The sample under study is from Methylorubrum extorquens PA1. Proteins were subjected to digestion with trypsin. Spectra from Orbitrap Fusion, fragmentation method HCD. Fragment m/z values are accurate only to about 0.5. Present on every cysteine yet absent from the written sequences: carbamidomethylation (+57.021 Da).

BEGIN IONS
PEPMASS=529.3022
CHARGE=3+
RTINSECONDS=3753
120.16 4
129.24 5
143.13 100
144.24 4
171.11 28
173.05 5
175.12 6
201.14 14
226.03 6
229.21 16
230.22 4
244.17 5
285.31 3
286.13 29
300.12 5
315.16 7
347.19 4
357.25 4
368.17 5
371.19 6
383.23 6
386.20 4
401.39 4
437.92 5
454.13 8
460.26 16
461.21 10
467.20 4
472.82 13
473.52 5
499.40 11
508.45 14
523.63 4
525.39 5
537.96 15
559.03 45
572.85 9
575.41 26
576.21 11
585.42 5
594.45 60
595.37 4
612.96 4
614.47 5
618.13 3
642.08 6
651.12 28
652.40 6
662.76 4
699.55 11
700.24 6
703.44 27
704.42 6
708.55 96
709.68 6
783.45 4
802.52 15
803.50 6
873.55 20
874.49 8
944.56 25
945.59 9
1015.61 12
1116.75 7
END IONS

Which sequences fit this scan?
- GIDLATAAAVKDITAR (0.99)

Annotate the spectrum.
ion	m/z
y_1	175.12
y_3	347.19
y_4	460.26
y_5	575.41
y_6	703.44
y_7	802.52
y_8	873.55
y_9	944.56
y_10	1015.61
y_10(2+)	508.45
y_11	1116.75
y_11(2+)	559.03
y_12(2+)	594.45
y_13(2+)	651.12
y_14(2+)	708.55
b_2	171.11
b_3	286.13
b_8(2+)	357.25
y_2-NH3	229.21
y_10-H2O(2+)	499.40
y_14-H2O(2+)	699.55
a_2	143.13
y_9(2+) or y_14(3+)	472.82
y_5 13C	576.21
y_6 13C	704.42
y_7 13C	803.50
y_8 13C	874.49
y_9 13C	945.59

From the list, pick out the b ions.
b2, b3 and b8.

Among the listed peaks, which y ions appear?
y1, y3, y4, y5, y6, y7, y8, y9, y10, y11, y12, y13 and y14.

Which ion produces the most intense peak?
The annotation at m/z 143.13 is a_2, which stands for the first 2 residues (GI), charge 1+, minus CO.